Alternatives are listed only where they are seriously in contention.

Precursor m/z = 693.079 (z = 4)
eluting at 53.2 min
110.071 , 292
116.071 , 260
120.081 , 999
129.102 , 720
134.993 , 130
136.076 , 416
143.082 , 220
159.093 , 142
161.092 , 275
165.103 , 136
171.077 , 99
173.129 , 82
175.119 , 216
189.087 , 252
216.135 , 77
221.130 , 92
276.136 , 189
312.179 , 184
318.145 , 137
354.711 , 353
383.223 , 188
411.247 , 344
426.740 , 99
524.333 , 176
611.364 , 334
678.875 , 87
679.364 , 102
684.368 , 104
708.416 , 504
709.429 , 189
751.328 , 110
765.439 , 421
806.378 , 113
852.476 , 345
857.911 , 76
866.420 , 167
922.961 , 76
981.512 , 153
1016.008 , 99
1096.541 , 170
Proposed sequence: STFQQM(+15.99)WISKQEYDESGPSIVHR
Confidence: 99%
Mods: oxidation on M6
Molecular formula: C121H181N33O40S
Theoretical neutral mass: 2768.2864 Da
Share of listed intensity explained: 74%
Measured neutral mass: 2768.287 Da
Peak assignments: immonium H (110.071), immonium F (120.081), immonium Y (136.076), immonium W (159.093), a2 (161.092), b2-H2O (171.077), y1 (175.119), b2 (189.087), internal SK (216.135), internal FQ (276.136), y2 (312.179), b3-H2O (318.145), y6 2+ (354.711), y7 2+ (383.223), y3 (411.247), y8 2+ (426.740), y4 (524.333), y5 (611.364), y6 (708.416), y7 (765.439), y8 (852.476), y15-NH3 2+ (857.911), y15 2+ (866.420), y16 2+ (922.961), y9 (981.512), y17 2+ (1016.008), y10 (1096.541)

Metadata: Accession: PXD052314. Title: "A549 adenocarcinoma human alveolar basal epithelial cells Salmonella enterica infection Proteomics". Species in the dataset: Escherichia coli and Homo sapiens. The peptides were analyzed without enzymatic digestion. MS/MS on Orbitrap Exploris 480, fragmentation by HCD.